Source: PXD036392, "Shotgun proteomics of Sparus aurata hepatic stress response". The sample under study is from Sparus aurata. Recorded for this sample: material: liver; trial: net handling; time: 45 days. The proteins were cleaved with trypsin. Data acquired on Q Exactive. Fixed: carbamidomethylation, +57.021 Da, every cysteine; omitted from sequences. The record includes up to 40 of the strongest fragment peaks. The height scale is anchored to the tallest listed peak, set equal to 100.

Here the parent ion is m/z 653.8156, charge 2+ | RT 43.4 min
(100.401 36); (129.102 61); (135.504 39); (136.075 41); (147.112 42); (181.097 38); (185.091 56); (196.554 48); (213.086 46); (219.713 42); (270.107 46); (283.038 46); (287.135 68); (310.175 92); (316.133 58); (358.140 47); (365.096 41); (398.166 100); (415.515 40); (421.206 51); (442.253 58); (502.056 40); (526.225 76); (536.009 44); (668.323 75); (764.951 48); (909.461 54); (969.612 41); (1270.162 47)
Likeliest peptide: [-17.0265]-QSAQQKASSSSSK (highly likely, 90%)
Calculated mass: 1305.6161 Da
Precursor mass error: +0.4 ppm
Intensity explained: 29%
Backbone bonds with an ion: 4 of 12
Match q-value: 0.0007
Neutral mass: 1305.617 Da
Order taken from the database: Q1-A3, K6-S12
Peak labels: 147.112: y1; 909.461: y9; 270.107: b3; 398.166: b4; 526.225: b5; 129.102: y1-H2O; 287.135: SAQ internal